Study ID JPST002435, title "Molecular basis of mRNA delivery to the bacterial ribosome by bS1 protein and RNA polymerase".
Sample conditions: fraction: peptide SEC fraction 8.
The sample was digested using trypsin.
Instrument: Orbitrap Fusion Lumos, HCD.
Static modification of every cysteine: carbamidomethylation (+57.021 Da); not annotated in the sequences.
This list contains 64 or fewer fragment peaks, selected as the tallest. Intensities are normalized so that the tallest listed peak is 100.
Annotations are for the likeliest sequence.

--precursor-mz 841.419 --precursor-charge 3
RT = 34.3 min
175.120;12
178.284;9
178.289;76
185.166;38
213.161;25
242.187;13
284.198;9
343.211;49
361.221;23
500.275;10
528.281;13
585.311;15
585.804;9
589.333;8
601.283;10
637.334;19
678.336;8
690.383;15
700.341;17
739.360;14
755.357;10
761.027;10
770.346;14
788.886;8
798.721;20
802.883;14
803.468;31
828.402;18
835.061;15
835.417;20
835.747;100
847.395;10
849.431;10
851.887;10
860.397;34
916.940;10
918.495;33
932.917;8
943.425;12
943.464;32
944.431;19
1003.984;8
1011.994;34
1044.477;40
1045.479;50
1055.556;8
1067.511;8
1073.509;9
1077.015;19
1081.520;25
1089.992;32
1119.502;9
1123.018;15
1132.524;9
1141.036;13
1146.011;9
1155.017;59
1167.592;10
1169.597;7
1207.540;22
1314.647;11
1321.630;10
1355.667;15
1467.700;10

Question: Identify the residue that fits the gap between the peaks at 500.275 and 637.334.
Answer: The match is histidine (H): gap 137.059, residue mass 137.059.

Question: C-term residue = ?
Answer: Arginine, written R.

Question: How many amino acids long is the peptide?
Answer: 22 residues in total.

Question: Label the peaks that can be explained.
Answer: 175.12 = y1 +R, 361.22 = y3 +VS, 589.33 = y5 +LD, 690.38 = y6 +T, 803.47 = y7 +I, 918.50 = y8 +D, 1055.56 = y9 +H, 528.28 = y9++, 1169.60 = y10 +N, 1355.67 = y12 +GE, 678.34 = y12++, 849.43 = y15++ +TQL, 943.46 = y17++ +GM, 1011.99 = y18++ +H, 1141.04 = y20++ +EE, 761.03 = y20+++, 798.72 = y21+++ +L, 242.19 = b2 +KL, 500.28 = b4 +EE, 637.33 = b5 +H, 1167.59 = b10, 1467.70 = b13 +GEN, 802.88 = b14++ +H, 860.40 = b15++ +D, 916.94 = b16++ +I, 1081.52 = b19++ +TLD, 343.21 = y3-H2O, 1067.51 = y19-H2O++, 1132.52 = y20-NH3++, 851.89 = b15-NH3++, 835.42 = parent-H2O+++, 835.75 = parent-NH3+++

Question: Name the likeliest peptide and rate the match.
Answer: KLEEHGMTQLGENHDITLDVSR, confident, 98%
Probably co-isolated: LVAM(+15.99)GGIGHTSCLYTDQDNQPAR, 3+, precursor 840.73. Ions: 213.16 = b2, 284.20 = b3, 585.31 = y5, 700.34 = y6, 828.40 = y7, 943.43 = y8, 1044.48 = y9, 1207.54 = y10